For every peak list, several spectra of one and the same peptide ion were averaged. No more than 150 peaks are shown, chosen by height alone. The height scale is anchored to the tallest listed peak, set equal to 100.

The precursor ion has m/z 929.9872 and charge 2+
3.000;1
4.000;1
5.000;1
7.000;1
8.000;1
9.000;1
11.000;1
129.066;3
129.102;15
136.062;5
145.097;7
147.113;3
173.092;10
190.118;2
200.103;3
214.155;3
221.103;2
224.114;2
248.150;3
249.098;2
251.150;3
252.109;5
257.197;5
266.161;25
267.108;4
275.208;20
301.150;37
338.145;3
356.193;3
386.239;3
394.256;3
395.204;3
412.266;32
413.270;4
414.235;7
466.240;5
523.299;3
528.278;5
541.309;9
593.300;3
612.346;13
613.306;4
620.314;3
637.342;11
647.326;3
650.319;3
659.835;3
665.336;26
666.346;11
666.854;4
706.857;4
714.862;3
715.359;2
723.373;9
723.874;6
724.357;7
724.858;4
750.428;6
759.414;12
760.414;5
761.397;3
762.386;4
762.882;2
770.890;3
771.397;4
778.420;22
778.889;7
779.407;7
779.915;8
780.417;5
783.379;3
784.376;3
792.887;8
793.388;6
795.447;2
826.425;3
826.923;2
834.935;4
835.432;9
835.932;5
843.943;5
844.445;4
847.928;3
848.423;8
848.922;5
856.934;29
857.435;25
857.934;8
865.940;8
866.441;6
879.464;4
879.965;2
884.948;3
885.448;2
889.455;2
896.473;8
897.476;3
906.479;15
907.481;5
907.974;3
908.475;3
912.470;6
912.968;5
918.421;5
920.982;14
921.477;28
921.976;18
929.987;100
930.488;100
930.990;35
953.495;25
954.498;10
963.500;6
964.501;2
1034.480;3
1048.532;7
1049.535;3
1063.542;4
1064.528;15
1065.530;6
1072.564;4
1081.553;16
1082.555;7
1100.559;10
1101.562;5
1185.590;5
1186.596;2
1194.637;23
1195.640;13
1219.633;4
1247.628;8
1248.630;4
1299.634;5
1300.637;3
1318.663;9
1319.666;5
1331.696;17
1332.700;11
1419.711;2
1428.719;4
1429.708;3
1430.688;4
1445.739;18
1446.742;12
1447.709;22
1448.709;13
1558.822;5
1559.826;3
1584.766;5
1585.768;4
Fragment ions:
129.102  y1-H2O+
145.097  a2+
147.113  y1+
173.092  b2+
200.103  internal AQ
224.114  internal NH-CO
249.098  internal EH-H2O
251.150  internal HL
252.109  internal NH
257.197  y2-H2O+
266.161  internal HK
267.108  internal EH
275.208  y2+
301.150  b3+
338.145  internal AEH
356.193  internal QIN
386.239  a4+
394.256  y3-H2O+
395.204  internal EHK
412.266  y3+
413.270  y3+ iso1
414.235  b4+
466.240  internal AEHK
523.299  y4-H2O+
528.278  b5+
541.309  y4+
612.346  y5+
637.342  a6+
647.326  b6-H2O+
659.835  b12++
665.336  b6+
666.346  b6+ iso1
714.862  y12-NH3++
715.359  y12-NH3++ iso1
723.373  y12++
723.874  y12++ iso1
724.357  b13++
724.858  b13++ iso1
750.428  a7+
759.414  y6+
760.414  y6+ iso1
761.397  b7-NH3+
771.397  y13-NH3++
778.420  b7+
779.915  y13++
780.417  y13++ iso1
784.376  b14-NH3++
792.887  b14++
793.388  b14++ iso1
834.935  y14-H2O++
835.432  y14-NH3++
835.932  y14-NH3++ iso1
843.943  y14++
844.445  y14++ iso1
847.928  b15-H2O++
848.423  b15-NH3++
848.922  b15-NH3++ iso1
856.934  b15++
857.435  b15++ iso1
857.934  b15++ iso2
879.464  y15++
879.965  y15++ iso1
889.455  b8-NH3+
896.473  y7+
897.476  y7+ iso1
906.479  b8+
907.481  b8+ iso1
908.475  b8+ iso2
920.982  precursor-H2O++
921.477  precursor-NH3++
921.976  precursor-NH3++ iso1
929.987  precursor++
930.488  precursor++ iso1
930.990  precursor++ iso2
953.495  y8+
954.498  y8+ iso1
963.500  b9+
964.501  b9+ iso1
1063.542  y9-H2O+
1064.528  y9-NH3+
1065.530  y9-NH3+ iso1
1072.564  a10+
1081.553  y9+
1082.555  y9+ iso1
1100.559  b10+
1101.562  b10+ iso1
1194.637  y10+
1195.640  y10+ iso1
1219.633  a11+
1247.628  b11+
1248.630  b11+ iso1
1318.663  b12+
1319.666  b12+ iso1
1331.696  y11+
1332.700  y11+ iso1
1419.711  a13+
1428.719  y12-NH3+
1429.708  y12-NH3+ iso1
1430.688  b13-NH3+
1445.739  y12+
1446.742  y12+ iso1
1447.709  b13+
1448.709  b13+ iso1
1558.822  y13+
1559.826  y13+ iso1
1584.766  b14+
1585.768  b14+ iso1
First choice: TAQINHLQGHFAEHKK (99%)
Mods: none
Elemental formula: C82H127N27O23
Matched intensity: 89%
From protein: Small ribosomal subunit protein uS15 (rpsO, P0ADZ4)
Location: 33-48
Organism: Escherichia coli
Order taken from the database: none

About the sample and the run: organism=Escherichia coli. How were the ions fragmented? By HCD.